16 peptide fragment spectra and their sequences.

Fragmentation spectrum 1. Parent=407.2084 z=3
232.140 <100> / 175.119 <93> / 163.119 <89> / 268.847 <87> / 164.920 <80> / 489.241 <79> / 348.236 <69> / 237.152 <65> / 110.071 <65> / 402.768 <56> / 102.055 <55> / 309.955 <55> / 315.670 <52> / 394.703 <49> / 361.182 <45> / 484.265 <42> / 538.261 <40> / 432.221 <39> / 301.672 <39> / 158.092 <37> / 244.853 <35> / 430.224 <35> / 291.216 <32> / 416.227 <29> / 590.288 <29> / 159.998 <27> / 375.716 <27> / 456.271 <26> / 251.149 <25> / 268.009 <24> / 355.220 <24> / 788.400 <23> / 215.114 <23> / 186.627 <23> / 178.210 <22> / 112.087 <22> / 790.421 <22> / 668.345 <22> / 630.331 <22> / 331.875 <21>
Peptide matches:
  [iTRAQ4plex]-AREETGAEGR 99%
Mods: an iTRAQ 4-plex tag on the N-terminus | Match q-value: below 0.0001 | Order taken from the database: A1-R2
Interpreted peaks: 102.055: imm. E, 112.087: imm. R-NH3, 158.092: y1-NH3+, 175.119: y1+, 186.627: b2++, 215.114: y2-NH3+, 232.140: y2+, 251.149: b3++, 315.670: b4++, 355.220: b2-NH3+, 361.182: y3+, 394.703: b6++, 430.224: b7++, 432.221: y4+, 484.265: b3-NH3+, 489.241: y5+, 590.288: y6+, 630.331: b4+, 788.400: b6+

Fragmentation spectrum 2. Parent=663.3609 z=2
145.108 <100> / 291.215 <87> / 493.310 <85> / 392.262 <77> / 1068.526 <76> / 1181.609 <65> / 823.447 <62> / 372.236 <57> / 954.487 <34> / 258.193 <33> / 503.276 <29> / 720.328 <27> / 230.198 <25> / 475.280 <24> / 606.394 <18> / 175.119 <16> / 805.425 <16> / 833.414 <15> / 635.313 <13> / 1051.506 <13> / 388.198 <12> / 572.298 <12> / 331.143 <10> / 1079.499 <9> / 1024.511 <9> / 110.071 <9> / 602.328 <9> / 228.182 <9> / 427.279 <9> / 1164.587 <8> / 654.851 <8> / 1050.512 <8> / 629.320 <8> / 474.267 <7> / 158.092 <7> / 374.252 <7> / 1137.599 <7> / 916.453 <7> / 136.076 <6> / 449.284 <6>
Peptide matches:
  [iTRAQ4plex]-INMC[Carbamidomethyl]GLTTK[iTRAQ4plex] 99%
Mods: an iTRAQ 4-plex tag on the N-terminus, carbamidomethylation on C4 and an iTRAQ 4-plex tag on K9 | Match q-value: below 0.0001 | Order taken from the database: C4-G5
Interpreted peaks: 145.108: cleaved tag, 230.198: a1+, 258.193: b1+, 291.215: y1+, 331.143: int. C[Carbamidomethyl]GL, 372.236: b2+, 374.252: y2-H2O+, 392.262: y2+, 475.280: a3+, 493.310: y3+, 503.276: b3+, 606.394: y4+, 654.851: prec-NH3++, 720.328: b5+, 823.447: y6+, 833.414: b6+, 916.453: b7-H2O+, 954.487: y7+, 1050.512: y8-H2O+, 1051.506: y8-NH3+, 1068.526: y8+

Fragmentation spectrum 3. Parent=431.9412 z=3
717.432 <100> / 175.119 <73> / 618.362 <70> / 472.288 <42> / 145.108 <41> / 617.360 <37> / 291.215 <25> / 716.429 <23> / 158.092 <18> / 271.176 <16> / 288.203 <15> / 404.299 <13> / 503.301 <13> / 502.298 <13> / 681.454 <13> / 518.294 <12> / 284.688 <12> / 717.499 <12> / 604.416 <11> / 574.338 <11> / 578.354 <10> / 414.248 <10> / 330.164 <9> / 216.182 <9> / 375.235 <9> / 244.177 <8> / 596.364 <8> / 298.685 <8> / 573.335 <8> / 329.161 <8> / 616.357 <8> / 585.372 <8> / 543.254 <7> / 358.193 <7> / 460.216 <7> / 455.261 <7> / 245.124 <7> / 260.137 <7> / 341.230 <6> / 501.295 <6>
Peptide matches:
  [iTRAQ4plex]-RPPTILPSLR 99%
Mods: an iTRAQ 4-plex tag on the N-terminus | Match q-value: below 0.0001 | Order taken from the database: R1-T4
Interpreted peaks: 145.108: cleaved tag, 158.092: y1-NH3+, 175.119: y1+, 271.176: y2-NH3+, 288.203: y2+, 298.685: b4++, 375.235: y3+, 455.261: y4-NH3+, 472.288: y4+, 578.354: b4-H2O+, 585.372: y5+, 596.364: b4+

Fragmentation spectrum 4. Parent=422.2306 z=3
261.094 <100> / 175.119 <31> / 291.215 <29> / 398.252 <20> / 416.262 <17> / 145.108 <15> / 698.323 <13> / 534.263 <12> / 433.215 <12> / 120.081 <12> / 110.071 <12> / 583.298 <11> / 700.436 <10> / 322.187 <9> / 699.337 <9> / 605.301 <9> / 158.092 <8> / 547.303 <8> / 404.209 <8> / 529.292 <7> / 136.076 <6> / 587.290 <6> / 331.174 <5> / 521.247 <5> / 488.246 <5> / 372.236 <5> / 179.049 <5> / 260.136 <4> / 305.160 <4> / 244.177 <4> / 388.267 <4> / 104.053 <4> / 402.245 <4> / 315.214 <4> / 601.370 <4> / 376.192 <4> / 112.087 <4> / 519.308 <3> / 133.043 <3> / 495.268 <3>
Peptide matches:
  [iTRAQ4plex]-VATMLATGSNR 99%
Mods: an iTRAQ 4-plex tag on the N-terminus | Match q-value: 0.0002 | Order taken from the database: S9-N10
Interpreted peaks: 104.053: imm. M, 112.087: imm. R-NH3, 145.108: cleaved tag, 158.092: y1-NH3+, 175.119: y1+, 244.177: b1+, 315.214: b2+, 376.192: y3+, 388.267: a3+, 398.252: b3-H2O+, 416.262: b3+, 433.215: y4+, 519.308: a4+, 529.292: b4-H2O+, 534.263: y5+, 547.303: b4+, 587.290: y6-H2O+, 605.301: y6+

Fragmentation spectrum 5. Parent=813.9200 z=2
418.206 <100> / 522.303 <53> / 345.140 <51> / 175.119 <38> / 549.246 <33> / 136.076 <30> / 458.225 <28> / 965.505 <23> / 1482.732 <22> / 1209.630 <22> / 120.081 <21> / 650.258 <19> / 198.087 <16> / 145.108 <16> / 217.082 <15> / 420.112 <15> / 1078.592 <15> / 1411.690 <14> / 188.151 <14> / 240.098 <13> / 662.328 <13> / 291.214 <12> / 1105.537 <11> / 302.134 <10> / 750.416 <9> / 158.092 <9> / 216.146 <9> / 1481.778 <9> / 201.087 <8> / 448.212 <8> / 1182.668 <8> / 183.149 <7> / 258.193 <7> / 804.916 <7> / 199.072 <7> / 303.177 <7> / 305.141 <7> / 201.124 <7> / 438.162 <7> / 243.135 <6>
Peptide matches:
  [iTRAQ4plex]-ASDMLSQLDLFSR 99%
Mods: an iTRAQ 4-plex tag on the N-terminus | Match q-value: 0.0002 | Order taken from the database: S6-Q7, L8-D9, L10-S12
Interpreted peaks: 120.081: imm. F, 145.108: cleaved tag, 158.092: y1-NH3+, 175.119: y1+, 188.151: a1+, 201.124: int. LS, 216.146: b1+, 303.177: b2+, 418.206: b3+, 522.303: y4+, 549.246: b4+, 662.328: b5+, 750.416: y6+, 804.916: prec-H2O++, 965.505: y8+, 1078.592: y9+, 1105.537: b9+, 1209.630: y10+, 1411.690: y12+

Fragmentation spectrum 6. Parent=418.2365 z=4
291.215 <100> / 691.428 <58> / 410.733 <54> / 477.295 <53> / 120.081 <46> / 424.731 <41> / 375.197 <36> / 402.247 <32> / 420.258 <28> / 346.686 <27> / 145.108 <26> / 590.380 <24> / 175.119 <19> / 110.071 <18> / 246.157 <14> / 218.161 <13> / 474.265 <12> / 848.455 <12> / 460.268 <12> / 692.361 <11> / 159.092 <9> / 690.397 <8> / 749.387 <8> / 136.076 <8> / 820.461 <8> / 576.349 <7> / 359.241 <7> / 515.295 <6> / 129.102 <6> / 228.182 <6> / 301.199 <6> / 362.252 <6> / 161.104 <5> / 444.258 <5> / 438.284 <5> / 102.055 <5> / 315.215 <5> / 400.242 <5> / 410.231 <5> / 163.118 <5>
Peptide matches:
  [iTRAQ4plex]-C[Carbamidomethyl]K[iTRAQ4plex]DGVVFGVEK[iTRAQ4plex] 99%
Mods: an iTRAQ 4-plex tag on the N-terminus, carbamidomethylation on C1, an iTRAQ 4-plex tag on K2 and an iTRAQ 4-plex tag on K11 | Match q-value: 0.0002 | Order taken from the database: C1-D3, G8-V9
Interpreted peaks: 102.055: imm. E, 120.081: imm. F, 145.108: cleaved tag, 291.215: y1+, 346.686: b3++, 375.197: b4++, 402.247: y2-H2O+, 420.258: y2+, 424.731: b5++, 474.265: b6++, 576.349: y4+, 692.361: b3+, 749.387: b4+, 820.461: a5+, 848.455: b5+

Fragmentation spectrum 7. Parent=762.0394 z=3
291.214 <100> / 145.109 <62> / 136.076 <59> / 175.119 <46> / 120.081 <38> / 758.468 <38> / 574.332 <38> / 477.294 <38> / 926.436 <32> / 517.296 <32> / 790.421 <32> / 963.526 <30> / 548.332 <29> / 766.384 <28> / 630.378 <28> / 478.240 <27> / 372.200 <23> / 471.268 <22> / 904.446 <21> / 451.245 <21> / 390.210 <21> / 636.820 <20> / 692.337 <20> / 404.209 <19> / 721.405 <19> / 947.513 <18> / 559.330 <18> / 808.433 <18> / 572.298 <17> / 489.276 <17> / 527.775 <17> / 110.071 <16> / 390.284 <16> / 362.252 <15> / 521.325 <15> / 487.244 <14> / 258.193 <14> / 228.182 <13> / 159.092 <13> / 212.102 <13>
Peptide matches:
  [iTRAQ4plex]-ISGTAFSVGSGSVYAYGVM[Oxidation]DR 90%
Mods: an iTRAQ 4-plex tag on the N-terminus and oxidation on M19 | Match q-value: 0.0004 | Order taken from the database: S2-A5, V8-D20
Interpreted peaks: 120.081: imm. F, 136.076: imm. Y, 145.109: cleaved tag, 175.119: y1+, 258.193: b1+, 574.332: b5+, 692.337: y6-CH4SO+, 721.405: b6+, 790.421: b7-H2O+, 808.433: b7+, 926.436: y8-CH4SO+

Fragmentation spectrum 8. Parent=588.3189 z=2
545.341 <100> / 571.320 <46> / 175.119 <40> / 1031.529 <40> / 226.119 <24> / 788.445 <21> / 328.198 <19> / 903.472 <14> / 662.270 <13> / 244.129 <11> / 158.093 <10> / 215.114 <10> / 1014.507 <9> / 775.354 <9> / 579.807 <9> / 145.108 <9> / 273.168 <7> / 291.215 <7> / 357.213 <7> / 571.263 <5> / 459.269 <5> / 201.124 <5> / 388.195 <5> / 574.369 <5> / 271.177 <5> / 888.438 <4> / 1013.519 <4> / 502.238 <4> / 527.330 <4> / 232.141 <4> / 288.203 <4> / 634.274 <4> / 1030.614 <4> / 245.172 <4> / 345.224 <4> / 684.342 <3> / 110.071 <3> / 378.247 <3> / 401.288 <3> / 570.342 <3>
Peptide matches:
  [iTRAQ4plex]-QDNC[Carbamidomethyl]ILLR 99%
Mods: an iTRAQ 4-plex tag on the N-terminus and carbamidomethylation on C4 | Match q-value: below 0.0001 | Order taken from the database: none
Interpreted peaks: 145.108: cleaved tag, 158.093: y1-NH3+, 175.119: y1+, 245.172: a1+, 271.177: y2-NH3+, 273.168: b1+, 288.203: y2+, 388.195: b2+, 401.288: y3+, 502.238: b3+, 579.807: prec-NH3++, 634.274: a4+, 662.270: b4+, 775.354: b5+, 788.445: y6+, 888.438: b6+, 903.472: y7+

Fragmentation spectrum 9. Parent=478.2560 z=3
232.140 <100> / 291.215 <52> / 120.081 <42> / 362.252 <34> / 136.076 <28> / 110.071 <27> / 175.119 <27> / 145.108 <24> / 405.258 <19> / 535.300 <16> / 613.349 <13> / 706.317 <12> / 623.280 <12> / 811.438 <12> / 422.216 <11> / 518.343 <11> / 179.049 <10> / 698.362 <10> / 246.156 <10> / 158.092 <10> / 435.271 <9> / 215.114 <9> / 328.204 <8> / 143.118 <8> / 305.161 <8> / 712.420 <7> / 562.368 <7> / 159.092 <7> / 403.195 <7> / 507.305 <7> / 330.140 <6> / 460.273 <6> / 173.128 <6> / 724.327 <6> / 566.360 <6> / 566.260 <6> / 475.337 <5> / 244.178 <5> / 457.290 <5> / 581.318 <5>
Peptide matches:
  [iTRAQ4plex]-EEYGTFSLAK[iTRAQ4plex] 99%
Mods: an iTRAQ 4-plex tag on the N-terminus and an iTRAQ 4-plex tag on K10 | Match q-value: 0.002 | Order taken from the database: E1-E2
Interpreted peaks: 120.081: imm. F, 136.076: imm. Y, 145.108: cleaved tag, 246.156: a1+, 291.215: y1+, 362.252: y2+, 403.195: b2+, 475.337: y3+, 562.368: y4+, 566.260: b3+, 623.280: b4+, 706.317: b5-H2O+, 724.327: b5+

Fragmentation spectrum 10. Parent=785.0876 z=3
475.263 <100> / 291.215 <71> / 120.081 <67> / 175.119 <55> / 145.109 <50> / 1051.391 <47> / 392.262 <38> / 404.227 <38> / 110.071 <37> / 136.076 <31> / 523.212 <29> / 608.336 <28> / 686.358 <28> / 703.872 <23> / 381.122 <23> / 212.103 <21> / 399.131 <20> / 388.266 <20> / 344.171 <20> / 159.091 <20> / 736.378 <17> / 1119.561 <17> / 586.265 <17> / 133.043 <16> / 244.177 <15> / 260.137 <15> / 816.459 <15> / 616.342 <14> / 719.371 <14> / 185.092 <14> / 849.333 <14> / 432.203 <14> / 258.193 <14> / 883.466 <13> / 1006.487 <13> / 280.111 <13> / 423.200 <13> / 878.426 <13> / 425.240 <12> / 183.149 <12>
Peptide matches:
  [iTRAQ4plex]-VVGESLSPALHLQLEESTGSR 90%
Mods: an iTRAQ 4-plex tag on the N-terminus | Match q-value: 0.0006 | Order taken from the database: V2-S5, L6-S7, P8-H11, L14-S20
Interpreted peaks: 110.071: imm. H, 145.109: cleaved tag, 175.119: y1+, 244.177: b1+, 616.342: b5+, 816.459: b7+, 878.426: y8+, 1006.487: y9+, 1119.561: y10+

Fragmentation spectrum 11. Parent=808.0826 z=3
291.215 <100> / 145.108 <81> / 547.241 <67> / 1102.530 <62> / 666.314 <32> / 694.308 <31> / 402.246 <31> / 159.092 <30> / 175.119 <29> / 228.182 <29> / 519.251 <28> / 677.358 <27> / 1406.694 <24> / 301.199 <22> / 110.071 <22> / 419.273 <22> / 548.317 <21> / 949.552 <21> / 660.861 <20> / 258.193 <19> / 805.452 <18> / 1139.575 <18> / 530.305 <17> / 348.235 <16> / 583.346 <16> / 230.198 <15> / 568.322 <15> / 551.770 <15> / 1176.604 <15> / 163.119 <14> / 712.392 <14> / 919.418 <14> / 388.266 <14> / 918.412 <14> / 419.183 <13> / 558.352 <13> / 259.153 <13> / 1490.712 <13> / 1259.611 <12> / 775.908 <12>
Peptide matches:
  [iTRAQ4plex]-LWREEEDGQWK[iTRAQ4plex]EEQK[iTRAQ4plex] 99%
Mods: an iTRAQ 4-plex tag on the N-terminus, an iTRAQ 4-plex tag on K11 and an iTRAQ 4-plex tag on K15 | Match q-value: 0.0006 | Order taken from the database: W2-D7, G8-Q9
Interpreted peaks: 145.108: cleaved tag, 159.092: imm. W, 230.198: a1+, 258.193: b1+, 291.215: y1+, 402.246: y2-NH3+, 419.273: y2+, 530.305: y3-H2O+, 548.317: y3+, 551.770: b7++, 568.322: y6++, 583.346: b3-NH3+, 660.861: y8++, 677.358: y4+, 712.392: b4-NH3+, 949.552: y5+, 1102.530: b7+

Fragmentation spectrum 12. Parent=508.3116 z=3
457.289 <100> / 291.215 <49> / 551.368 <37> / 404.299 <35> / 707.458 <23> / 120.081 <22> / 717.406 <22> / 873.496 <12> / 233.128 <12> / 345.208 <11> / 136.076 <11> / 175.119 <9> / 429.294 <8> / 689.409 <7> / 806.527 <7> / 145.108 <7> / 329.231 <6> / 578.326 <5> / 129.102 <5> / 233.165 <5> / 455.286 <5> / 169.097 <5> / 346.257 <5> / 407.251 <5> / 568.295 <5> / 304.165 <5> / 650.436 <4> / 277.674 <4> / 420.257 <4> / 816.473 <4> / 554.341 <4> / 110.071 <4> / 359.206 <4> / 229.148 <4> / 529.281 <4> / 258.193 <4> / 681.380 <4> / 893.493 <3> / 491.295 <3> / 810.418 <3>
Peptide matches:
  [iTRAQ4plex]-LAQPYVGVFLK[iTRAQ4plex] 99%
Mods: an iTRAQ 4-plex tag on the N-terminus and an iTRAQ 4-plex tag on K11 | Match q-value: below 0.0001 | Order taken from the database: none
Interpreted peaks: 120.081: imm. F, 136.076: imm. Y, 145.108: cleaved tag, 258.193: b1+, 291.215: y1+, 304.165: int. GVF, 329.231: b2+, 404.299: y2+, 429.294: a3+, 457.289: b3+, 551.368: y3+, 554.341: b4+, 650.436: y4+, 689.409: a5+, 707.458: y5+, 717.406: b5+, 806.527: y6+, 816.473: b6+, 873.496: b7+

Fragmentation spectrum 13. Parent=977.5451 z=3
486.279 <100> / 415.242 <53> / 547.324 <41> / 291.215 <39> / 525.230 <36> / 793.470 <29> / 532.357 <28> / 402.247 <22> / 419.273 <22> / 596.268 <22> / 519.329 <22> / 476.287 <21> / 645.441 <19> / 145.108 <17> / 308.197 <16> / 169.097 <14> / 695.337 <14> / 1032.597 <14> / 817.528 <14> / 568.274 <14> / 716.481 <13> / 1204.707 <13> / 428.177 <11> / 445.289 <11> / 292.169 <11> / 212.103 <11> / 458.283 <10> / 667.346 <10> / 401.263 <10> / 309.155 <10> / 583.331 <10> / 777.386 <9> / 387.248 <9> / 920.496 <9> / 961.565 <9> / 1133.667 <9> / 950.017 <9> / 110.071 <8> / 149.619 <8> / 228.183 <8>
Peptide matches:
  [iTRAQ4plex]-AAQAPPLPAAPPNTDAVASTQTALLQK[iTRAQ4plex] 99%
Mods: an iTRAQ 4-plex tag on the N-terminus and an iTRAQ 4-plex tag on K27 | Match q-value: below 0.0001 | Order taken from the database: A1-Q3, P6-L7, P8-A9, P11-V17, S19-Q21
Interpreted peaks: 145.108: cleaved tag, 169.097: int. AP, 212.103: int. PN, 291.215: y1+, 308.197: int. PPL, 309.155: int. PPN, 387.248: a3+, 401.263: y2-H2O+, 402.247: y2-NH3+, 415.242: b3+, 419.273: y2+, 428.177: int. PNTD, 458.283: a4+, 476.287: int. PPLPA, 486.279: b4+, 525.230: int. PPNTD, 532.357: y3+, 547.324: int. PPLPAA, 583.331: b5+, 596.268: int. PPNTDA, 645.441: y4+, 716.481: y5+, 793.470: b7+, 817.528: y6+, 950.017: y17++, 961.565: b9+, 1032.597: b10+, 1133.667: y9+, 1204.707: y10+

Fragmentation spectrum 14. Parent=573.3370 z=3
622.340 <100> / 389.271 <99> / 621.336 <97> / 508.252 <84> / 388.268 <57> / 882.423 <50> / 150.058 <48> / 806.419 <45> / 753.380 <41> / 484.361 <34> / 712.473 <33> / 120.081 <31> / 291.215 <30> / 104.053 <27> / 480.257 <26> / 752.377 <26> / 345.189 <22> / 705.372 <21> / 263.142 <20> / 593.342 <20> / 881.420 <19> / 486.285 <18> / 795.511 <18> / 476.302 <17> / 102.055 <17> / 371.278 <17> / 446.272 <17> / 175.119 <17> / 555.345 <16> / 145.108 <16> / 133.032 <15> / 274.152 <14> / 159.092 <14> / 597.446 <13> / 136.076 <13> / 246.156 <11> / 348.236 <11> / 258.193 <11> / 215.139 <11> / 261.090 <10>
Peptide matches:
  [iTRAQ4plex]-LLLLDTVTMQVTAR 99%
Mods: an iTRAQ 4-plex tag on the N-terminus | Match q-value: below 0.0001 | Order taken from the database: T6-V7, M9-Q10, V11-T12
Interpreted peaks: 104.053: imm. M, 145.108: cleaved tag, 175.119: y1+, 246.156: y2+, 258.193: b1+, 371.278: b2+, 446.272: y4+, 484.361: b3+, 597.446: b4+, 705.372: y6+, 712.473: b5+, 795.511: b6-H2O+, 806.419: y7+

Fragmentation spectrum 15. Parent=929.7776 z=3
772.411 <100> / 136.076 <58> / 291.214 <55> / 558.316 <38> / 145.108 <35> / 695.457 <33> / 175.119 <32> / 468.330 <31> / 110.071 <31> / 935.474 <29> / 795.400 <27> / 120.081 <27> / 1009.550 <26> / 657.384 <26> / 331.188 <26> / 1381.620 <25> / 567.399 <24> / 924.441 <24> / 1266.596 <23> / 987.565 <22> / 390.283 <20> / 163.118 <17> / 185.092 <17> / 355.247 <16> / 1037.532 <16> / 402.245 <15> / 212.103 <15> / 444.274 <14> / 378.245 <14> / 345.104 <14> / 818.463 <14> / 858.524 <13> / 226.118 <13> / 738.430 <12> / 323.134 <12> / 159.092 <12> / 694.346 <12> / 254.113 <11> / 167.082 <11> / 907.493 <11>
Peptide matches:
  [iTRAQ4plex]-WINVDYPSSSINGGDIETYENIR selected as M+1 90%
Mods: an iTRAQ 4-plex tag on the N-terminus | Order taken from the database: P7-N12, G13-D15, Y19-E20, N21-I22
Interpreted peaks: 136.076: imm. Y, 145.108: cleaved tag, 159.092: imm. W, 167.082: int. PS-H2O, 175.119: y1+, 185.092: int. PS, 331.188: b1+, 402.245: y3+, 444.274: b2+, 558.316: b3+, 657.384: b4+, 694.346: y5+, 772.411: b5+, 795.400: y6+, 924.441: y7+, 935.474: b6+, 1037.532: y8+, 1266.596: y11+

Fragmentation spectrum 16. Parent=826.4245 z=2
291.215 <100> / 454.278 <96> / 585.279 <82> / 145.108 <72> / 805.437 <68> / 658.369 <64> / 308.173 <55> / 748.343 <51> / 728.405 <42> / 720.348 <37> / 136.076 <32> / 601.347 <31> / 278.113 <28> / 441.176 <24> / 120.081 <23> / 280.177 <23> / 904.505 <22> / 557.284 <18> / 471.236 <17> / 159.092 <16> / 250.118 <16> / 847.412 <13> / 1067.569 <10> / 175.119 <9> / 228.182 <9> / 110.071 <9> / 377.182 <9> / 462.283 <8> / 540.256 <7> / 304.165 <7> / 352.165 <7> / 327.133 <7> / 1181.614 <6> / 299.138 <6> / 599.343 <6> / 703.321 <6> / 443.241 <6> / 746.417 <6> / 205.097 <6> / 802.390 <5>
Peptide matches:
  [iTRAQ4plex]-YYNYVFGFYK[iTRAQ4plex] 99%
Mods: an iTRAQ 4-plex tag on the N-terminus and an iTRAQ 4-plex tag on K10 | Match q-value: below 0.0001 | Order taken from the database: none
Interpreted peaks: 120.081: imm. F, 136.076: imm. Y, 145.108: cleaved tag, 205.097: int. FG, 250.118: int. YN-CO, 278.113: int. YN, 280.177: a1+, 291.215: y1+, 304.165: int. VFG, 308.173: b1+, 352.165: int. FGF, 377.182: int. NYV, 441.176: int. YNY, 443.241: a2+, 454.278: y2+, 471.236: b2+, 557.284: a3+, 585.279: b3+, 601.347: y3+, 658.369: y4+, 720.348: a4+, 748.343: b4+, 805.437: y5+, 847.412: b5+, 904.505: y6+, 1067.569: y7+, 1181.614: y8+

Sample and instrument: Sampled organism(s): Mus musculus. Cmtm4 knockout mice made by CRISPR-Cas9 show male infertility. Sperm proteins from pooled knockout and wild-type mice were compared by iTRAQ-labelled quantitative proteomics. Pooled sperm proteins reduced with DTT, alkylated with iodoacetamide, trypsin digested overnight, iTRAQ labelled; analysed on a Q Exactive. The sample: material: sperm; itraq mix: Cmtm4 knockout and wild type. The proteins had been digested by trypsin. The peptides were measured on Q Exactive.